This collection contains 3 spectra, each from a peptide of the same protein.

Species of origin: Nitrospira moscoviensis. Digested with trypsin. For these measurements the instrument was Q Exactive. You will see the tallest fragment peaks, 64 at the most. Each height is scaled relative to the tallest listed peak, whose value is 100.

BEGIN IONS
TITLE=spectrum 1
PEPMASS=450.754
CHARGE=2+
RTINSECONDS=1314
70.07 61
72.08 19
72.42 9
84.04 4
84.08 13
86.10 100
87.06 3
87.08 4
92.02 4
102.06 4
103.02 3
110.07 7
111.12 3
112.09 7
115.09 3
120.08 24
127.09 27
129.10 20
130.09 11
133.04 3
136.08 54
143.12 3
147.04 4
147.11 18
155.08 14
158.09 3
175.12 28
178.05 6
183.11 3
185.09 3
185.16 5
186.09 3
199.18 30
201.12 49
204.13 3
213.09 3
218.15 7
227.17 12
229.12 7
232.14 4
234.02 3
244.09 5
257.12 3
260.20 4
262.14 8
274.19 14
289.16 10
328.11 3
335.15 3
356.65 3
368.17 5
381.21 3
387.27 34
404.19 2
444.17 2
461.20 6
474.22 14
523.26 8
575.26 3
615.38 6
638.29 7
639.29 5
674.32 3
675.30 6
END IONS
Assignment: IIVTPDDK
Reliability: high, 99%
Ions assigned: imm(P) 70.07, imm(V) 72.08, imm(K-NH3) 84.08, imm(L/I) 86.10, y1-H2O 129.10, y1-NH3 130.09, y1 147.11, a2 199.18, b2 227.17, y2 262.14, PDD internal 328.11, y4 474.22, y5 575.26

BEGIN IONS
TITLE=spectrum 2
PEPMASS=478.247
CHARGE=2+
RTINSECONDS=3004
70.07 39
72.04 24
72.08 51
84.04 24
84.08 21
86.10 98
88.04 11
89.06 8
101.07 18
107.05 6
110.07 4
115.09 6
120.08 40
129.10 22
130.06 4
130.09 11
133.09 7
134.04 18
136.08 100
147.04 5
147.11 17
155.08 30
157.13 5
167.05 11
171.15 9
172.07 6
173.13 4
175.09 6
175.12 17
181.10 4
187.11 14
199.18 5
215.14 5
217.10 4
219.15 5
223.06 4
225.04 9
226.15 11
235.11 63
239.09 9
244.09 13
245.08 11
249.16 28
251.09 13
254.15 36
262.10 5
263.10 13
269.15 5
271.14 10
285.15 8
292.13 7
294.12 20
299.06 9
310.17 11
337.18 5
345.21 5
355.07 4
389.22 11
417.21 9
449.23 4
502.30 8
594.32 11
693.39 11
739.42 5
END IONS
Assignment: DFVGNIYK
Reliability: fairly high, 95%
Ions assigned: imm(V) 72.08, imm(K-NH3) 84.08, imm(L/I) 86.10, a1 88.04, imm(F) 120.08, y1-H2O 129.10, y1-NH3 130.09, imm(Y) 136.08, y1 147.11, GN internal 172.07, a2 235.11, b2 263.10, VGN internal 271.14, GNI internal 285.15, y2 310.17, y5 594.32, y6 693.39

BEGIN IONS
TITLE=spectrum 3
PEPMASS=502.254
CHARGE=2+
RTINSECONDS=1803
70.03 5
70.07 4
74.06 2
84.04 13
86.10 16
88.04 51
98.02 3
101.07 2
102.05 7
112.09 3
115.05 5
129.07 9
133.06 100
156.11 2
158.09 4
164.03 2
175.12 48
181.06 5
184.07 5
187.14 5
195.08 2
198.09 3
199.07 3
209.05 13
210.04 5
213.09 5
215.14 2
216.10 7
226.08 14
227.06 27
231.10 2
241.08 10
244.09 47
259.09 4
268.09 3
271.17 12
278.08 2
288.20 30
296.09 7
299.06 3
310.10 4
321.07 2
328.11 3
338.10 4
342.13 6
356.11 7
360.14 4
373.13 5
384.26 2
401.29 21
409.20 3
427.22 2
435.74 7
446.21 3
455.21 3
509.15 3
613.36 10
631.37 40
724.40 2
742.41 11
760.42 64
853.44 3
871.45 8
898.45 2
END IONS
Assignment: DQEETILR
Reliability: high, 99%
Ions assigned: imm(T) 74.06, imm(E-H2O) 84.04, imm(L/I) 86.10, a1 88.04, imm(Q) 101.07, imm(E) 102.05, imm(R-NH3) 112.09, y1-NH3 158.09, y1 175.12, TI-CO internal 187.14, ET-H2O internal 213.09, TI internal 215.14, a2 216.10, b2-H2O 226.08, b2-NH3 227.06, ET internal 231.10, EE-H2O internal 241.08, b2 244.09, EE internal 259.09, y2-NH3 271.17, y2 288.20, EET-H2O internal 342.13, b3-NH3 356.11, EET internal 360.14, b3 373.13, y3-NH3 384.26, y3 401.29, y7-H2O++ 435.74, y5-H2O 613.36, y5 631.37, y6-H2O 742.41, y6 760.42, y7-NH3 871.45

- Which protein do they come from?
  Ribonuclease G (rng, A0A0K2G8M1).

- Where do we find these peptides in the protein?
  DFVGNIYK (36-43), DQEETILR (328-335), IIVTPDDK (484-491).

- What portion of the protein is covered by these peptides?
  Residue count: 24 covered of 502 total (5%).